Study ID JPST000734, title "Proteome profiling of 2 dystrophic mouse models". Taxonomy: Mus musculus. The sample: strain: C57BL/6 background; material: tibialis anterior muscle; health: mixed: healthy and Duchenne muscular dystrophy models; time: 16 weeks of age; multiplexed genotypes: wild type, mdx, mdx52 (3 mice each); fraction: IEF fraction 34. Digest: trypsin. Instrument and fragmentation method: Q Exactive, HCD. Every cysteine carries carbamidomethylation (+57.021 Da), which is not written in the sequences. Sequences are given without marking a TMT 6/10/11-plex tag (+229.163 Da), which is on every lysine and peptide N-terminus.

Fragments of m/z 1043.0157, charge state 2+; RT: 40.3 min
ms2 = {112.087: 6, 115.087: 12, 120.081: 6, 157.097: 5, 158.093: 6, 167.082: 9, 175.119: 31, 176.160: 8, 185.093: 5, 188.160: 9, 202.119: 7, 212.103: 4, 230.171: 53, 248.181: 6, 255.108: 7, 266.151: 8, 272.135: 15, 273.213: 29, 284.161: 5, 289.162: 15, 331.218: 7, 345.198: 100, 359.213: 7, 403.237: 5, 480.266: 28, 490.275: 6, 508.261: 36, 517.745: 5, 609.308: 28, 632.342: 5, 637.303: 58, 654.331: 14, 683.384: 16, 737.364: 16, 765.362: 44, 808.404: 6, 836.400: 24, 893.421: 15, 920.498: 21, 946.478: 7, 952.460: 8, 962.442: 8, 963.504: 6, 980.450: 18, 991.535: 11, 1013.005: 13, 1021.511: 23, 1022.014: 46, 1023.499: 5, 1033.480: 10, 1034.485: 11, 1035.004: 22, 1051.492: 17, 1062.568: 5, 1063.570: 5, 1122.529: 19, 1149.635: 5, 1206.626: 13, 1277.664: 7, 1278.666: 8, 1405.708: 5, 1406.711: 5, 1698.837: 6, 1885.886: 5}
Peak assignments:
112.087,imm R-NH3
120.081,imm F
157.097,int. PS-CO
158.093,y1-NH3
167.082,int. PS-H2O
175.119,y1
185.093,int. PS
230.171,intact tag
266.151,int. PSV-H2O
272.135,y2-NH3
284.161,int. PSV
289.162,y2
345.198,b1
480.266,a2
508.261,b2
609.308,a3
637.303,b3
737.364,a4
765.362,b4
808.404,a5
836.400,b5
893.421,b6
946.478,y8-NH3
952.460,a7
962.442,b7-H2O
963.504,y8
980.450,b7
1023.499,a8
1033.480,b8-H2O
1034.485,b8-H2O M+1
1051.492,b8
1122.529,b9
Peptide candidates: {"DYEQAGSAAPSVFSR[Deamidated]NR": "probable"}
Mass error: +2.0 ppm | Share of listed intensity explained: 64% | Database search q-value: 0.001 | Organism: Mus musculus | Neutral mass: 2084.017 Da | Stretches of unproven order: P10-R15